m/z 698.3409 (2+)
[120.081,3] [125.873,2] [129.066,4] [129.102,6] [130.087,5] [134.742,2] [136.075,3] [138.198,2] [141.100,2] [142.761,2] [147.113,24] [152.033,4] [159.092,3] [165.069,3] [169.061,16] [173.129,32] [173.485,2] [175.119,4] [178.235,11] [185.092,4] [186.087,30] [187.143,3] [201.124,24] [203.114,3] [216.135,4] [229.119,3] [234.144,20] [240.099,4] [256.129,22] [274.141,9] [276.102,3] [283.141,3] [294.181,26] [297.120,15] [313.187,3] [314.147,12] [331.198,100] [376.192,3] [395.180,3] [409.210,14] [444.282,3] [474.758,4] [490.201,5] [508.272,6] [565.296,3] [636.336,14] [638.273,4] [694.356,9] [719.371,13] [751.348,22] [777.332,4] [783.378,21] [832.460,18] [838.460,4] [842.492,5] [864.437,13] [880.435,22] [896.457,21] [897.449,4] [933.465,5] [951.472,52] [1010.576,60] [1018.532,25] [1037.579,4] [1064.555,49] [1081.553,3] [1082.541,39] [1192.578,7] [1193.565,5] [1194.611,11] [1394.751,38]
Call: GQQWLM[+15.9949]QVDFK
Match probability: 99%
Runners-up: none close
Precursor error: +1.4 ppm | Explained intensity: 35% | Cleavages seen: 9 of 10 | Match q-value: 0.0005 | Neutral mass: 1394.667 Da
Peaks accounted for:
  120.081 imm(F)
  129.102 y1-H2O
  130.087 y1-NH3
  147.113 y1
  159.092 imm(W)
  169.061 b2-NH3
  186.087 b2
  294.181 y2
  297.120 b3-NH3
  314.147 b3
  409.210 y3
  490.201 int M[+15.9949]QVD
  508.272 y4
  636.336 y5
  719.371 y6-CH4SO
  783.378 y6
  832.460 y7-CH4SO
  896.457 y7
  1018.532 y8-CH4SO
  1082.541 y8
  1192.578 y9-H2O
  1193.565 y9-NH3

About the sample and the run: Species in the dataset: Spodoptera frugiperda and Trichoplusia ni. Experimental condition: strain: High Five; material: cells; extract: tryptic peptides, high pH reversed-phase prefractionated; method: MaxQuant Andromeda peak list, HCD FTMS. Digestion protease: trypsin. Fragment peaks have been charge-reduced to 1+ wherever their charge could be determined.